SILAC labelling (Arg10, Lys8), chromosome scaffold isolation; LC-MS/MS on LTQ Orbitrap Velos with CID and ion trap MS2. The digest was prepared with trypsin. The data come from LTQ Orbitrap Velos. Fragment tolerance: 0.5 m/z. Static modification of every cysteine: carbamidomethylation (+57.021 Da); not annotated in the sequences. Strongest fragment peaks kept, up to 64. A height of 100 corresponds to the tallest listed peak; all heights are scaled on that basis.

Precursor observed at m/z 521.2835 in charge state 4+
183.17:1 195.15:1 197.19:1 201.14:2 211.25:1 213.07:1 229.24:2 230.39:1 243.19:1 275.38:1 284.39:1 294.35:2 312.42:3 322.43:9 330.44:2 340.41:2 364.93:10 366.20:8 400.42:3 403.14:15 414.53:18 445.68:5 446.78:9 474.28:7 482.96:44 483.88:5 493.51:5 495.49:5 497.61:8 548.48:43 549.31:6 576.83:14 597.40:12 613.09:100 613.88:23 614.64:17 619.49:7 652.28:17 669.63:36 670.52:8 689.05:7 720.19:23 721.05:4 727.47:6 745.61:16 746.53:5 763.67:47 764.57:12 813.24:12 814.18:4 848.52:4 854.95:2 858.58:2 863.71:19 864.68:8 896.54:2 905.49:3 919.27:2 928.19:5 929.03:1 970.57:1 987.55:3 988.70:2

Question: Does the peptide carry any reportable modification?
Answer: Modifications to report: none.

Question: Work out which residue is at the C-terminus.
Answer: Arginine (R).

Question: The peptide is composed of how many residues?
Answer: Its length is 18 residues.

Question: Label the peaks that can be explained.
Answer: {"364.93": "y6++", "414.53": "y7++", "482.96": "y8++", "548.48": "y9++", "613.09": "y10++", "652.28": "y17+++", "669.63": "y11++", "720.19": "y12++", "727.47": "b7-H2O+", "745.61": "b7+", "746.53": "b7+ 13C", "763.67": "y13++", "813.24": "y14++", "858.58": "b8+", "863.71": "y15++", "928.19": "y16++", "987.55": "b9+", "988.70": "b9+ 13C"}

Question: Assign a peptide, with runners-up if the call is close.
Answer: KVETVSTLEMHVATQRPR
Est. probability: 0.99

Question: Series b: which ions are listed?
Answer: b7, b8 and b9.